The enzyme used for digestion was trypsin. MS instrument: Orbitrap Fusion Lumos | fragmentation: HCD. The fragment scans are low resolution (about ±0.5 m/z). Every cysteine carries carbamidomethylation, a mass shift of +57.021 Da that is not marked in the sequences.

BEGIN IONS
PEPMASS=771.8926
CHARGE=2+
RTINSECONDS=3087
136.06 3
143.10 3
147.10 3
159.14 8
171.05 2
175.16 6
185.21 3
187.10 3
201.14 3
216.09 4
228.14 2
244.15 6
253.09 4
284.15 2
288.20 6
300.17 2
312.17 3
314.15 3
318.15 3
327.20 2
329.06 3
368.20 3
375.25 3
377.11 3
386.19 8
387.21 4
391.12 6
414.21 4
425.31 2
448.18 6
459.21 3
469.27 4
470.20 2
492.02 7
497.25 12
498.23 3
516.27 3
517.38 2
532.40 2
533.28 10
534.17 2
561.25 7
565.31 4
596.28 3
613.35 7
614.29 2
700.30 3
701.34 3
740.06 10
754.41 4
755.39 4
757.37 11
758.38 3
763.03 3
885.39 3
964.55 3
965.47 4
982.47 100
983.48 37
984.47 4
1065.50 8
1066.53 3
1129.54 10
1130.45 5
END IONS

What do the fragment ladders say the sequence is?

Precursor m/z = 771.8926, charge = 2+, neutral mass = 1541.771 Da.

The y series is read from the C-terminus and starts from water plus a proton (19.018):
y1 175.16: +156.14 = R
y2 288.20: +113.04 = L/I
y4 516.27: +228.07 = a gap (could be D + L/I, or E + V, or M + P, or N + N, in either order)
y5 613.35: +97.08 = P
y6 700.30: +86.95 = S
y7 757.37: +57.07 = G
y8 885.39: +128.02 = K/Q
y9 982.47: +97.08 = P
y10 1129.54: +147.07 = maybe F, or M(+15.99)
From the end of the y ladder to the whole peptide (MH+): 413.24 = residues not identified by this step

The b series is read from the N-terminus and starts from a proton (1.007):
b2 171.05: +170.04 = a gap (could be A + V, or G + L/I, in either order)
b3 228.14: +57.09 = G
b4 414.21: +186.07 = W
b5 561.25: +147.04 = maybe F, or M(+15.99)

That gives [170.04 Da]GW[147.04 Da]P(K/Q)GSP[228.07 Da]LR; these steps do not settle the rest. I and L are not distinguished.

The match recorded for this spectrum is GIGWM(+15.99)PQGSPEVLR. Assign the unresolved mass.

GI weighs 170.106, for the gap of 170.04.
M(+15.99) weighs 147.035, for the gap of 147.04.
EV weighs 228.111, for the gap of 228.07.
Its calculated mass is 1541.766 Da, and the precursor gives 1541.771.

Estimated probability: 99%
What each peak is: 143.10 = a2; 159.14 = W immonium; 171.05 = b2; 175.16 = y1; 228.14 = b3; 288.20 = y2; 386.19 = a4; 414.21 = b4; 516.27 = y4; 533.28 = a5; 561.25 = b5; 565.31 = y10²⁺; 596.28 = y5-NH3; 613.35 = y5; 614.29 = y5 13C; 700.30 = y6; 757.37 = y7; 885.39 = y8; 964.55 = y9-H2O; 965.47 = y9-NH3; 982.47 = y9; 983.48 = y9 13C; 1129.54 = y10; 1130.45 = y10 13C